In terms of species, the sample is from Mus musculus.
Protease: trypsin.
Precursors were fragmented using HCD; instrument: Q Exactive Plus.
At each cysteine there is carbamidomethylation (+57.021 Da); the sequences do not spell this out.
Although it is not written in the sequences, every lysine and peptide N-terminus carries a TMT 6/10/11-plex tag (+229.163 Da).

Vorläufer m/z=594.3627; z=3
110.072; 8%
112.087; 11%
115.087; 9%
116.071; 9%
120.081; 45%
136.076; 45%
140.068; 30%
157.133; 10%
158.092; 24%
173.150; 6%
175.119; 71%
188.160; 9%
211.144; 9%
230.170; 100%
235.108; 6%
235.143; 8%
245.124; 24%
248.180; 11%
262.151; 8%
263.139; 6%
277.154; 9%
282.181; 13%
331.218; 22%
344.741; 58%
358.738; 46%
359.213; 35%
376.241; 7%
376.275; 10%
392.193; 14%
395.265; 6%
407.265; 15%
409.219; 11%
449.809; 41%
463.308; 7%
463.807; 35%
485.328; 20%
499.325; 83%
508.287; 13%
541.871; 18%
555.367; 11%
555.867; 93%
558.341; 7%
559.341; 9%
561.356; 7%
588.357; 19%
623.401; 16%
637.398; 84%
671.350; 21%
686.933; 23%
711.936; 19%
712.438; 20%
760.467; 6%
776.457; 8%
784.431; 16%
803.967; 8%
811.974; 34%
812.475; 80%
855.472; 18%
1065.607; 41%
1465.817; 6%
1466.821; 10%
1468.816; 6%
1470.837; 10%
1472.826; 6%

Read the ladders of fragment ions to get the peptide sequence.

Precursor at m/z 594.3627 and 3+, hence neutral mass 1780.066 Da.

y series, read from the C-terminus, starting from water plus a proton (19.018):
y1 175.119: +156.101 = R
y2 262.151: +87.032 = S
y3 409.219: +147.068 = F
y4 508.287: +99.068 = V
y5 671.350: +163.063 = Y
y6 784.431: +113.081 = L/I
y7 855.472: +71.041 = A
y9 1065.607: +210.135 = a gap that could be L/I + P
From the end of the y ladder to the whole peptide (MH+): 715.47 = a gap that could be E + K(+229.16), after taking off the terminal +229.16

Result: [gap 715.47][gap 210.135]ALYVFSR, incomplete where a mass is shown. L = Leu or Ile.

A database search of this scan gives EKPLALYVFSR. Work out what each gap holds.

(+229.16)-EK(+229.16) weighs 715.463, for the gap of 715.47.
PL weighs 210.137, for the gap of 210.135.
The peptide's calculated mass is 1780.065 Da.

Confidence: 0.99
Assigned peaks: 175.119 (y1+ +R), 262.151 (y2+ +S), 409.219 (y3+ +F), 508.287 (y4+ +V), 671.350 (y5+ +Y), 784.431 (y6+ +L), 855.472 (y7+ +A), 1065.607 (y9+ +PL), 711.936 (y10++ +K), 359.213 (b1+ +E), 358.738 (b2++ +K), 407.265 (b3++ +P), 463.807 (b4++ +L), 499.325 (b5++ +A), 555.867 (b6++ +L), 637.398 (b7++ +Y), 686.933 (b8++ +V), 760.467 (b9++ +F), 158.092 (y1-NH3+), 245.124 (y2-NH3+), 392.193 (y3-NH3+), 331.218 (a1+), 588.357 (prec-H2O+++), 211.144 (internal PL), 235.108 (internal FS), 235.143 (internal YV-CO), 263.139 (internal YV), 277.154 (internal LY), 282.181 (internal PLA), 395.265 (internal PLAL), 112.087 (Imm-R-NH3), 120.081 (Imm-F), 136.076 (Imm-Y), 230.170 (tag ion), 712.438 (y10++ isotope)